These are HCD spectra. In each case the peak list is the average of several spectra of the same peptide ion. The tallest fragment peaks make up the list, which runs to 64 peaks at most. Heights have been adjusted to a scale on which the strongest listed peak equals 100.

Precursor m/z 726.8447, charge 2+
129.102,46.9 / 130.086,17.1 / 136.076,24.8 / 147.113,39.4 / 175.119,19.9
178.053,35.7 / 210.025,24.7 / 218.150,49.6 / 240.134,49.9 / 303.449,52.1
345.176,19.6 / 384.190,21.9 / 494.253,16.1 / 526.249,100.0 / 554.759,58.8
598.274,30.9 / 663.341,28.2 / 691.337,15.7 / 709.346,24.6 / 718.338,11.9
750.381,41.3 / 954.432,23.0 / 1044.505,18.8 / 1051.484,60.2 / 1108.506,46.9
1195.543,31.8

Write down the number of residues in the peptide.
Number of residues: 15.

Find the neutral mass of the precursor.
First m/z − 1.00728, then × 2: 1451.675 Da.

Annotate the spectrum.
* 147.113 = y1
* 218.150 = y2
* 750.381 = y7
* 954.432 = y9
* 1051.484 = y10
* 526.249 = y10²⁺
* 1108.506 = y11
* 554.759 = y11²⁺
* 1195.543 = y12
* 598.274 = y12²⁺
* 345.176 = b4
* 129.102 = y1-H2O
* 130.086 = y1-NH3
* 494.253 = y10-CH4SO²⁺
* 1044.505 = y11-CH4SO
* 240.134 = b3-H2O
* 384.190 = b5-H2O

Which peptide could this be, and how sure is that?
GSLSGPGM[Oxidation]AC[Carbamidomethyl]TTVAK
P(correct): 0.99

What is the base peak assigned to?
m/z 526.249 corresponds to y10²⁺, i.e. the last 10 residues (PGMACTTVAK), charge 2+.

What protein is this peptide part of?
Endolytic peptidoglycan transglycosylase RlpA (rlpA, P10100), residues 175 to 189.

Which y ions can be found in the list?
y1, y2, y7, y9, y10, y11 and y12.

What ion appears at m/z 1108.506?
Peak m/z 1108.506 -> y11: the last 11 residues (GPGMACTTVAK), charge 1+.